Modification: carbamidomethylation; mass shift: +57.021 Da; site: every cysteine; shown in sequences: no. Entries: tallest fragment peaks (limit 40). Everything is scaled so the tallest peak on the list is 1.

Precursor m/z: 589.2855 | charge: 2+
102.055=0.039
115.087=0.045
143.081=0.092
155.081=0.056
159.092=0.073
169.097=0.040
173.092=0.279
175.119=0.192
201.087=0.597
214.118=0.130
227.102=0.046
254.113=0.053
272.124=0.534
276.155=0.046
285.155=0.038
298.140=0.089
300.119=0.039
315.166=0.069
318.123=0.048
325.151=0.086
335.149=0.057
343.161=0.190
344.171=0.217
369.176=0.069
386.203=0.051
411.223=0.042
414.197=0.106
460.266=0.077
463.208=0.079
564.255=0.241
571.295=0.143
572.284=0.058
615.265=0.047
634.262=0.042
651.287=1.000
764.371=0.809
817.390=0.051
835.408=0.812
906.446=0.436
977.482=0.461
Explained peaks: y5 = 651.287; y7 = 835.408; y6 = 764.371; b2 = 201.087; b3 = 272.124; y9 = 977.482; y8 = 906.446; a2 = 173.092; y4 = 564.255; y1 = 175.119; b4 = 343.161; internal AAA = 214.118; b5 = 414.197; internal AA = 143.081; b4-H2O = 325.151; y3 = 463.208; a4 = 315.166; y2 = 335.149; b3-H2O = 254.113; a5 = 386.203; y7-H2O = 817.390; y2-NH3 = 318.123; internal AA-CO = 115.087; y5-NH3 = 634.262; E immonium = 102.055
Proposed peptide: AEAAALSTQCR
Confidence in the match: near certain, 99%
Elemental formula: C46H80N16O18S; Matched intensity: 86%; Cleavages seen: 9 of 10; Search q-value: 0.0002; Measured neutral mass: 1176.556 Da; Residues whose order the peaks leave open: A1-E2

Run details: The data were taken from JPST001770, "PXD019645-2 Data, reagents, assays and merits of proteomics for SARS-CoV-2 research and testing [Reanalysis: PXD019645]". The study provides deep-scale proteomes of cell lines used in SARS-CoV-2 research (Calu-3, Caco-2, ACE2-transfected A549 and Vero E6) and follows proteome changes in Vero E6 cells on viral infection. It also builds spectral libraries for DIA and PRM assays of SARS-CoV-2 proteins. Protease: trypsin. Recorded on Orbitrap Fusion Lumos.